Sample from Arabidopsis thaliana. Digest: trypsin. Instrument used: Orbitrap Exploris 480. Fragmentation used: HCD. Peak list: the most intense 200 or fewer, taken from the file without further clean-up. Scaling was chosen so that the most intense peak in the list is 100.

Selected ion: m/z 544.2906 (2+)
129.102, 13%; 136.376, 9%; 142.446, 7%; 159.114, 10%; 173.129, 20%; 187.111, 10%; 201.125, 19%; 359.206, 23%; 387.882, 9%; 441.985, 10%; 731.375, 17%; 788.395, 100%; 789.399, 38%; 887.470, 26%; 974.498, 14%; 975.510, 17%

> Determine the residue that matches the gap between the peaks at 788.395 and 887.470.
For a gap of 99.075, the match is valine (V), with residue mass 99.068.

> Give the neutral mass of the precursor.
It is 1086.567 Da, since (m/z − 1.00728) × 2 gives that value.

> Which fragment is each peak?
159.114 int SV-CO | 173.129 a2 | 187.111 int SV | 201.125 b2 | 359.206 y3 | 731.375 y7 | 788.395 y8 | 789.399 y8 M+1 | 887.470 y9 | 974.498 y10 | 975.510 y10 M+1

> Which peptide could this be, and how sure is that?
LSVGGSVEPSR
Conf.: 99%

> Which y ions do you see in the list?
y3, y7, y8, y9 and y10.

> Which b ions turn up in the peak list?
b2.

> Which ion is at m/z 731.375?
The annotation at m/z 731.375 is y7, which stands for the last 7 residues (GSVEPSR), charge 1+.